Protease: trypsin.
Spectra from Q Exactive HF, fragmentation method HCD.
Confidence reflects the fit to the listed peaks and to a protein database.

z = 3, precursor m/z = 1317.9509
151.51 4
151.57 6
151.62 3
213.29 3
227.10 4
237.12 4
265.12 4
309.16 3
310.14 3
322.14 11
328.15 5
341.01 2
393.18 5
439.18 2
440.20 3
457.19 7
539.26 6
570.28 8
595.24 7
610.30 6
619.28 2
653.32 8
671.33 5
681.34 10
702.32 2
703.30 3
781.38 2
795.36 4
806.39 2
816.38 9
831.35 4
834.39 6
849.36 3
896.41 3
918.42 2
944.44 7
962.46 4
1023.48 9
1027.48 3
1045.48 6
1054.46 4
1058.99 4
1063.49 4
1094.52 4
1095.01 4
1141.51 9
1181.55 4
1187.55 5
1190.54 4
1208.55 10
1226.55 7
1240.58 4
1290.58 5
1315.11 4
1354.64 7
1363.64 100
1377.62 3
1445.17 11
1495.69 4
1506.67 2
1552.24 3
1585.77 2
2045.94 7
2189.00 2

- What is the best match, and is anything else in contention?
  1) TYGAPETELTYPPNMVAAPLAEEEHVSSATSITECDK (prob. 99%)

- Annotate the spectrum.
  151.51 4 unassigned
151.57 6 unassigned
151.62 3 unassigned
213.29 3 unassigned
227.10 4 int(PE)
237.12 4 a2
265.12 4 b2
309.16 3 int(PPN)
310.14 3 int(PET-H2O)
322.14 11 b3
328.15 5 int(PET)
341.01 2 unassigned
393.18 5 b4
439.18 2 unassigned
440.20 3 y8-NH3++
457.19 7 int(PETE)
539.26 6 int(PPNMV)
570.28 8 int(PETEL)
595.24 7 y5
610.30 6 int(PPNMVA)
619.28 2 b6
653.32 8 unassigned
671.33 5 int(PETELT)
681.34 10 unassigned
702.32 2 b7-H2O
703.30 3 unassigned
781.38 2 unassigned
795.36 4 y7
806.39 2 unassigned
816.38 9 unassigned
831.35 4 b8-H2O
834.39 6 unassigned
849.36 3 b8
896.41 3 y8
918.42 2 y17++
944.44 7 b9-H2O
962.46 4 b9
1023.48 9 y19++
1027.48 3 unassigned
1045.48 6 b10-H2O
1054.46 4 y10
1058.99 4 y20++
1063.49 4 b10
1094.52 4 y21++
1095.01 4 unassigned
1141.51 9 y11
1181.55 4 unassigned
1187.55 5 unassigned
1190.54 4 unassigned
1208.55 10 b11-H2O
1226.55 7 b11
1240.58 4 y12
1290.58 5 unassigned
1315.11 4 y25++
1354.64 7 y26-H2O++
1363.64 100 y26++
1377.62 3 y13
1445.17 11 y27++
1495.69 4 y28++
1506.67 2 y14
1552.24 3 y29++
1585.77 2 unassigned
2045.94 7 y19
2189.00 2 unassigned

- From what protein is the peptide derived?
  Microtubule-associated protein 1A (Map1a, Q9QYR6), residues 800 to 836.

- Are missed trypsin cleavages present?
  None present.

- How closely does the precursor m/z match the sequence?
  The calculated m/z comes out at 1317.9432, for an error of +5.8 ppm.